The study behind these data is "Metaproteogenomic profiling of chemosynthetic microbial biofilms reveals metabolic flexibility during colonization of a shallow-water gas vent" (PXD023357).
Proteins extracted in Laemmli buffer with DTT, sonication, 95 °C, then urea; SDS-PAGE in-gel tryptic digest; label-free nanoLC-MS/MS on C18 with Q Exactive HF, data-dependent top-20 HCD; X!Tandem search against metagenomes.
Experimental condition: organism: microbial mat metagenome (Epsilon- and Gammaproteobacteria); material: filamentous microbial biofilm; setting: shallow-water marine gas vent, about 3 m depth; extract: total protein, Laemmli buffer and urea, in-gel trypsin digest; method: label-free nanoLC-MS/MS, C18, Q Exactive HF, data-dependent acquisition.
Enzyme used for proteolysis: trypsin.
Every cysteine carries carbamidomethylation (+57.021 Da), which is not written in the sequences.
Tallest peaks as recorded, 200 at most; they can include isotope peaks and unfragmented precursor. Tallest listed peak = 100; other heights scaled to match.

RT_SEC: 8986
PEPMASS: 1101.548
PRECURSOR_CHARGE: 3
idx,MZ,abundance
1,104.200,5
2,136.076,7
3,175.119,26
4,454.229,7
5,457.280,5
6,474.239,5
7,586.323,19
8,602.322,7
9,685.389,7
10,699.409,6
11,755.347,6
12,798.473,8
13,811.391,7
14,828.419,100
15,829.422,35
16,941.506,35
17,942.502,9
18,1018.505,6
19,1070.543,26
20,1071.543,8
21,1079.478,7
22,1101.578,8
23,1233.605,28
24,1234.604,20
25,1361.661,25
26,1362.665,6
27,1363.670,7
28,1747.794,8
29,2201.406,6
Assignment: IDLPFLVM[Oxidation]ATQNPVEQEGAYELPEAQLDR
Conf.: 90%
Modified residues: oxidation on M8
Formula: C146H228N36O49S
Explained intensity: 89%
Cleavages seen: 11 of 28
Observed mass: 3301.622 Da
Fragment matches:
y1 +R	175.119
y5	602.322
y7 +PE	828.419
y8 +L	941.506
y9 +E	1070.543
y10 +Y	1233.605
y12 +GA	1361.661
y15 +EQE	1747.794
b5	586.323
b6 +L	699.409
b7 +V	798.473
y7-NH3	811.391
internal PVEQ	454.229
internal PFLV	457.280
imm(Y)	136.076
y7 isotope	829.422
y8 isotope	942.502
y9 isotope	1071.543
y10 isotope	1234.604
y12 isotope	1362.665
y12 2nd isotope	1363.670